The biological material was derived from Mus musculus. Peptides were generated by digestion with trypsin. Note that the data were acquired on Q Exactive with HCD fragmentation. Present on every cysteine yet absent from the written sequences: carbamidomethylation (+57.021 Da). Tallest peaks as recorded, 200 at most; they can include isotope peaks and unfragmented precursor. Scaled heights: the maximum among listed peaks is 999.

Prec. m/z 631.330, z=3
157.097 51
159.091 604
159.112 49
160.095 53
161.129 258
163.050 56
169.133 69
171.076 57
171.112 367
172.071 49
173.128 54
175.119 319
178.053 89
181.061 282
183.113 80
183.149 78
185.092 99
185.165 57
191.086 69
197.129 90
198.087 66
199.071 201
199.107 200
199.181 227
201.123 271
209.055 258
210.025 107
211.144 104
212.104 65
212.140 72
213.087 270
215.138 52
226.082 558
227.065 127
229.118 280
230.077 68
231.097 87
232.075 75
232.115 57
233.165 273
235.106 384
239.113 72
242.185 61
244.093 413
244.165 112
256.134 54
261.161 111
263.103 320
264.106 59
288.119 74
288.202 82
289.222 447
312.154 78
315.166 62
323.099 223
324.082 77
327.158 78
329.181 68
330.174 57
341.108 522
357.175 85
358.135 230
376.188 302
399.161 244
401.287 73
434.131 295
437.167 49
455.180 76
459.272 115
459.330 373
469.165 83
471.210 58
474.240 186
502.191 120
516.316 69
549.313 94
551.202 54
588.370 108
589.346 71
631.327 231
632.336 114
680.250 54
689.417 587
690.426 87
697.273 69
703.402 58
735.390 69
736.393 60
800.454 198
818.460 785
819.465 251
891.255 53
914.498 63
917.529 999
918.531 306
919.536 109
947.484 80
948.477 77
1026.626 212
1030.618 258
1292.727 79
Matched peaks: [(161.13, "y1 +K[Methyl]"), (289.22, "y2 +K"), (459.33, "y4 +GL"), (588.37, "y5 +E"), (689.42, "y6 +T"), (818.46, "y7 +E"), (917.53, "y8 +V"), (459.27, "y8²⁺"), (1030.62, "y9 +I"), (589.35, "y10²⁺ +F"), (1292.73, "y11 +D"), (703.40, "y12²⁺ +L"), (244.09, "b2 +EN"), (800.45, "y7-H2O"), (226.08, "b2-H2O"), (227.07, "b2-NH3"), (341.11, "b3-H2O"), (469.17, "b4-H2O"), (697.27, "b6-H2O"), (631.33, "precursor³⁺"), (288.12, "internal-TEG"), (357.18, "internal-DQL"), (358.14, "internal-NDQ"), (376.19, "internal-LDF"), (690.43, "y6+i"), (819.47, "y7+i"), (918.53, "y8+i"), (919.54, "y8+2i")]
Peptide: ENDQLDFIVETEGLKK[Methyl]
Posterior probability: 75%
Runners-up: ENDQLDFIVETEGLK[Methyl]K (15%)
The site of the modification is ambiguous.
Measured neutral mass: 1890.968 Da